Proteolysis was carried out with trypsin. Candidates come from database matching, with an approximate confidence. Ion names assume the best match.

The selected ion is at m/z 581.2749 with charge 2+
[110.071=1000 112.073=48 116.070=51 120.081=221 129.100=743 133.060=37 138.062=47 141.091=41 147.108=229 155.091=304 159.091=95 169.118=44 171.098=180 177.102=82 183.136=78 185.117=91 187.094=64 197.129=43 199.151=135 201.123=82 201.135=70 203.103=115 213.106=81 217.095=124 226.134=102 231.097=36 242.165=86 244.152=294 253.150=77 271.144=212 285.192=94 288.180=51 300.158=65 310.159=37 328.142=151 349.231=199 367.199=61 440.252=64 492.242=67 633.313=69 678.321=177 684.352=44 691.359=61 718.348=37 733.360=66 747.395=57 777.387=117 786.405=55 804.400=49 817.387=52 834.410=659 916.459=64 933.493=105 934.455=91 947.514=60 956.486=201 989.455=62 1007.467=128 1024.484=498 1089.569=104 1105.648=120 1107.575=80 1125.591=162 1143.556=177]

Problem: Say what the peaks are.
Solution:
492.24  y4
678.32  y5 +W
777.39  y6 +V
834.41  y7 +G
1024.48  y8 +W(kyn)
328.14  b2 +HW(kyn)
817.39  y7-NH3
1007.47  y8-NH3
110.07  immonium H
159.09  immonium W

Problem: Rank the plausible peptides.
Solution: HW(kyn)GVWTSER
Posterior probability: 90%

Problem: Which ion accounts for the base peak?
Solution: The peak at m/z 110.071 is the ion immonium H, which here means the immonium ion of histidine.

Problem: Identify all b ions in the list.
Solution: b2.

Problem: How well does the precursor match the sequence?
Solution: Calculated m/z 581.2754 implies an error of -0.9 ppm.

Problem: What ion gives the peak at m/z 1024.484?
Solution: The peak at m/z 1024.484 is the ion y8, which here means the last 8 residues (WGVWTSER), charge 1+.